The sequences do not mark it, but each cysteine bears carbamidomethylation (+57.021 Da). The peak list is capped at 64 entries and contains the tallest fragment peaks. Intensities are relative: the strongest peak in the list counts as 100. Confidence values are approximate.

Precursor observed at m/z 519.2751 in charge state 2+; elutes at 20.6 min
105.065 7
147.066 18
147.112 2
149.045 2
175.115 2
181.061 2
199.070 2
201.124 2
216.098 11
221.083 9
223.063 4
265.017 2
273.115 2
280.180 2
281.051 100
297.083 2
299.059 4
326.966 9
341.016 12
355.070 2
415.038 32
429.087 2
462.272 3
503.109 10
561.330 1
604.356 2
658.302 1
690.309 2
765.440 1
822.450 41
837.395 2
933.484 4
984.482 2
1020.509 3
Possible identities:
  SQGGFVMALK [probable, 90%]
Precursor mass error: -1.8 ppm | Cleavages seen: 4 of 9 | Precursor neutral mass: 1036.536 Da
Identified fragments:
822.450,y8
216.098,b2
933.484,y9-NH3
462.272,y4
273.115,b3
147.112,y1
199.070,b2-NH3
765.440,y7

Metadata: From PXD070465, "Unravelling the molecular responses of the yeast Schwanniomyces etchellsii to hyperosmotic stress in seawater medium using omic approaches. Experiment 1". The sample: organism: Schwanniomyces etchellsii; strain: CECT 11406; material: yeast cells. The sample was digested using trypsin. Recorded on TripleTOF 6600+.